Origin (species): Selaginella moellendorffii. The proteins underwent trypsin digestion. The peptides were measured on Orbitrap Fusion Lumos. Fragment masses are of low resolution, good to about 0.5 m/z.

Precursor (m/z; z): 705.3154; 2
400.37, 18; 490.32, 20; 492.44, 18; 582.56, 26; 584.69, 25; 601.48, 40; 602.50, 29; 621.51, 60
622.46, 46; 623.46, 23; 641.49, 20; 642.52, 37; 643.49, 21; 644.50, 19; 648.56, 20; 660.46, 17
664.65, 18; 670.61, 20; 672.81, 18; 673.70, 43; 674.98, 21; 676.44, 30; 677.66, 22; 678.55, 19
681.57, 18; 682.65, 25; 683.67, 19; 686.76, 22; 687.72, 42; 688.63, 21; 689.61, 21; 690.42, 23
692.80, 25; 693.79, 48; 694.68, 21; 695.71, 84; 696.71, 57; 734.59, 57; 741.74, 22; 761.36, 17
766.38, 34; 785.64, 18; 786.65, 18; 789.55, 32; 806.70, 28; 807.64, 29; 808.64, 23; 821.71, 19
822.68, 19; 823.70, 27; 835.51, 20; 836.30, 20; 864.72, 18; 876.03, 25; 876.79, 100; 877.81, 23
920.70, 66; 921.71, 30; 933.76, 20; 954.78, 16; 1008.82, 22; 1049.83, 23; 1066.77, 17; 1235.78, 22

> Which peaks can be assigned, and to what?
ion	m/z
y4	492.44
y5 +E	621.51
y6 +I	734.59
y7 +W	920.70
y8 +E	1049.83
y9++ +N	582.56
b4	490.32
b5 +W	676.44
b6 +I	789.55
b10	1235.78
y7 13C	921.71

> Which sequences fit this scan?
DMNEWIEM[+15.9949]GLR, 0.99

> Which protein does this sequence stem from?
Phosphoribulokinase/uridine kinase domain-containing protein (SELMODRAFT_97903, D8RPL1), residues 33 to 43 (not unique: other genes encoding it, 1).

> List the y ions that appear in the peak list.
y4, y5, y6, y7, y8 and y9.

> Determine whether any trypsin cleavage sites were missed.
Zero missed sites.